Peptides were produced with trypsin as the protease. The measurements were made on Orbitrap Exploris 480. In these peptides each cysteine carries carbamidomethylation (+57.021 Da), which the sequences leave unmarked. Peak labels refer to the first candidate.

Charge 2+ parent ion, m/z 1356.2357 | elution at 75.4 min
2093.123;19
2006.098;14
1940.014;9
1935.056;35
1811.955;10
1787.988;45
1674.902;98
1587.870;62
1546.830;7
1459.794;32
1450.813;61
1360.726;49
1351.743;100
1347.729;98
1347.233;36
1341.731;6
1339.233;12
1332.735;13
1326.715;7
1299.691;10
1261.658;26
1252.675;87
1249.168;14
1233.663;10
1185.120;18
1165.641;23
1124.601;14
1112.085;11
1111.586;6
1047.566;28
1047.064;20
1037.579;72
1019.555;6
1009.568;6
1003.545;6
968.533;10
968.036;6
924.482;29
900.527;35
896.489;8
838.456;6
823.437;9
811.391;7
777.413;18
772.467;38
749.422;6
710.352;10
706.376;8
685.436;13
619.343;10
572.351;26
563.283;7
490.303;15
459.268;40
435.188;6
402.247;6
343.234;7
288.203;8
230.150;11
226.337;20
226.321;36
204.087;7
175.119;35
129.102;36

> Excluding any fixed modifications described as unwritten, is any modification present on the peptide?
No.

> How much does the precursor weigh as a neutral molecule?
The neutral mass is 2710.457 Da, from (m/z − 1.00728) × 2.

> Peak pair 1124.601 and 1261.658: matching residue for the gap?
A gap of 137.057 fits histidine (H), residue mass 137.059.

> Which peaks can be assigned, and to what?
y1 at 175.119, internal-TK at 230.150, y2 at 288.203, b3 at 343.234, y3 at 402.247, internal-FESA at 435.188, y4 at 459.268, b4 at 490.303, y5 at 572.351, b5 at 619.343, y6 at 685.436, b6 at 706.376, a7 at 749.422, y7 at 772.467, b7 at 777.413, a8 at 896.489, y8 at 900.527, b8 at 924.482, y17++ at 968.036, y17++ M+1 at 968.533, y18++ at 1003.545, b9-H2O at 1019.555, y19++ at 1047.064, y19++ M+1 at 1047.566, y20++ at 1111.586, y20++ M+1 at 1112.085, b10 at 1124.601, y10 at 1165.641, y21++ at 1185.120, a11 at 1233.663, y22++ at 1249.168, y11 at 1252.675, b11 at 1261.658, y23++ at 1299.691, a12 at 1332.735, prec-H2O++ at 1347.233, prec-NH3++ at 1347.729, y12 at 1351.743, b12 at 1360.726, y13 at 1450.813, b13 at 1459.794, b14 at 1546.830, y14 at 1587.870, y16 at 1787.988, b16 at 1811.955, y17 at 1935.056, b17 at 1940.014, y18 at 2006.098, y19 at 2093.123

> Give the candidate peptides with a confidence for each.
ITKFESAFLSHVVSQHQSLLGNIR
Probability: 99%
Could also be: nothing close

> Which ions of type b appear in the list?
b3, b4, b5, b6, b7, b8, b10, b11, b12, b13, b14, b16 and b17.